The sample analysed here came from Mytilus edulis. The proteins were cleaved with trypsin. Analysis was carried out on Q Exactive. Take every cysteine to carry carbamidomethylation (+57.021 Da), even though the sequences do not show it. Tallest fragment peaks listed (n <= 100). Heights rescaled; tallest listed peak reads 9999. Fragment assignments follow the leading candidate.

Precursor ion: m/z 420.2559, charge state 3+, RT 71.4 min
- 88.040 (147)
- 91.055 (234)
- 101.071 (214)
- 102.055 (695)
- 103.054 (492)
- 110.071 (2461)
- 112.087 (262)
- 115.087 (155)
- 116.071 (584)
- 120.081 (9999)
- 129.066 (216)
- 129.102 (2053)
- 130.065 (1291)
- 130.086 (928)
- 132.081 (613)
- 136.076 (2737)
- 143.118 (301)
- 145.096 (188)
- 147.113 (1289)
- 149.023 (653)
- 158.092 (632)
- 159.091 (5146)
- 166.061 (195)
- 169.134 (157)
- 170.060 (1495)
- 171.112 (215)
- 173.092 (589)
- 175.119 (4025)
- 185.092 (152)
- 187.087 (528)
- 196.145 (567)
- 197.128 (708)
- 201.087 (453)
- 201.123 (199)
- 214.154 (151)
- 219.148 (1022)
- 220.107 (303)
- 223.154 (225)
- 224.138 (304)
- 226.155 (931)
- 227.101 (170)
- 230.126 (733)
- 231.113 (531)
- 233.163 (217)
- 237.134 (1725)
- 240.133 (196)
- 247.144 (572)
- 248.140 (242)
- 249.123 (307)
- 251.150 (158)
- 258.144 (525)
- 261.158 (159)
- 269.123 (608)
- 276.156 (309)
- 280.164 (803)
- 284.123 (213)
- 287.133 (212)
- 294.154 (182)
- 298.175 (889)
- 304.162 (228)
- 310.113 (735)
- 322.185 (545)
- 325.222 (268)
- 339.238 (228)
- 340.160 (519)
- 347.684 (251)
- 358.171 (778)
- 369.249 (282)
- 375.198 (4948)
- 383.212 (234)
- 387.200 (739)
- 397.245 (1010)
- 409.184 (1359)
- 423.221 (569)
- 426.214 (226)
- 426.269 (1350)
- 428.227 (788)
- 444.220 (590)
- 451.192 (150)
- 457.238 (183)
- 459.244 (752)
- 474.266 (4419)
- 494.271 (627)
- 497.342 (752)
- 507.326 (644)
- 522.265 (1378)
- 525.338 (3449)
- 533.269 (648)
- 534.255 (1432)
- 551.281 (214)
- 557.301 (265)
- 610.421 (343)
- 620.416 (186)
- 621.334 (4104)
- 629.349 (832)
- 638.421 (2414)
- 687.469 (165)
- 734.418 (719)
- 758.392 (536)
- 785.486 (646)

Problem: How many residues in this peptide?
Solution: Length: 11 residues.

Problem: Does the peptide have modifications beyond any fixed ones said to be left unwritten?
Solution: No reportable modification.

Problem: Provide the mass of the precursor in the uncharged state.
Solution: A neutral mass of 1257.746 Da follows from (m/z − 1.00728) × 3.

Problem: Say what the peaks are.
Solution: 175.119: y(1); 304.162: y(2); 375.198: y(3); 474.266: y(4); 621.334: y(5); 734.418: y(6); 226.155: b(2); 426.269: b(4); 525.338: b(5); 638.421: b(6); 785.486: b(7); 158.092: y(1)-17; 287.133: y(2)-17; 358.171: y(3)-17; 457.238: y(4)-17; 507.326: b(5)-18; 620.416: b(6)-18; 497.342: a(5); 143.118: int. VA-28; 171.112: int. VA; 173.092: int. AE-28; 185.092: int. PS; 201.087: int. AE; 201.123: int. SI; 219.148: int. FV-28; 233.163: int. IF-28; 247.144: int. FV; 261.158: int. IF; 280.164: int. PSI-18; 298.175: int. PSI; 397.245: int. PSIV; 102.055: imm(E); 112.087: imm(R-17); 120.081: imm(F)

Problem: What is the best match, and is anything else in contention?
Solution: KPSIVIFVAER - very high